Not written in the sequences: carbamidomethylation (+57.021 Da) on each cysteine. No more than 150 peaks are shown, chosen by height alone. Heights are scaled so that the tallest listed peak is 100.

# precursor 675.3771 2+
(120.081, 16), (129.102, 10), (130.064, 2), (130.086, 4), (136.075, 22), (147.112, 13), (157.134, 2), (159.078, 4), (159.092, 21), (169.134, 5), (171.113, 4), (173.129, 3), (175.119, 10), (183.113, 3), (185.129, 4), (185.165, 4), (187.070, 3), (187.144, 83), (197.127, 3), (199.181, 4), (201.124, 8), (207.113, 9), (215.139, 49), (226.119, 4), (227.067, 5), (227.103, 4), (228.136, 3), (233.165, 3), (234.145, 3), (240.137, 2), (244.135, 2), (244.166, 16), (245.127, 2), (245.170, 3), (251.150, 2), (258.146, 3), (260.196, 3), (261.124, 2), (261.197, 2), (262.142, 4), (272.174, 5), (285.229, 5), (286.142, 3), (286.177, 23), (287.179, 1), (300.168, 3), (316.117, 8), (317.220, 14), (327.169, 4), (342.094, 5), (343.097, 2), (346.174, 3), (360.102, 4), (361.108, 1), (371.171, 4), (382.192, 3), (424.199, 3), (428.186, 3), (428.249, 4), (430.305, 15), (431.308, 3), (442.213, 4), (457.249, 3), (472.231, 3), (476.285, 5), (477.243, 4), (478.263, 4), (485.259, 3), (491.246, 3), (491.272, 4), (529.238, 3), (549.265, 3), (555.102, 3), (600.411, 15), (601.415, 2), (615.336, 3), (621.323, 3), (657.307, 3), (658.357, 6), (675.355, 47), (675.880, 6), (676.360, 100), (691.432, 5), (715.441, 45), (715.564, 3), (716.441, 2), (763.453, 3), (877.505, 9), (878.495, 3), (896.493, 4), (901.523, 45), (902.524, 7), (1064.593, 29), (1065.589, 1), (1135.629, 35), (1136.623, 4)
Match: TLAYWN(deam)GILGLK, probability 99%
Modified residues: deamidation on N6; Elemental formula: C65H100N14O17; Theoretical neutral mass: 1348.7391 Da; Precursor error: +0.4 ppm; Explained intensity: 52%; Protein match: VOC domain-containing protein (g.31381, A0A1B6G0D8); Position in protein: 107-118
Peak annotations: y1-H2O (129.102) | y1-NH3 (130.086) | imm(Y) (136.075) | y1 (147.112) | int(LA-CO) (157.134) | imm(W) (159.092) | int(GI) (171.113) | int(LA) (185.129) | a2 (187.144) | b2-H2O (197.127) | b2 (215.139) | y2 (260.196) | int(N(deam)GI) (286.142) | b3 (286.177) | b3 13C (287.179) | y3 (317.220) | y4 (430.305) | y4 13C (431.308) | y6 (600.411) | y6 13C (601.415) | y7 (715.441) | y7 13C (716.441) | y8 (901.523) | y8 13C (902.524) | y9 (1064.593) | y9 13C (1065.589) | y10 (1135.629) | y10 13C (1136.623)

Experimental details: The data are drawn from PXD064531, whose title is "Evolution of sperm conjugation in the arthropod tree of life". Sample conditions: organism: Cuerna striata; material: spermatostyles (pooled from several males); extract: SDS-PAGE gel slice, in-gel tryptic digest; fraction: gel slice 2. Digestion protease: trypsin. Spectrometer: Orbitrap Fusion Lumos.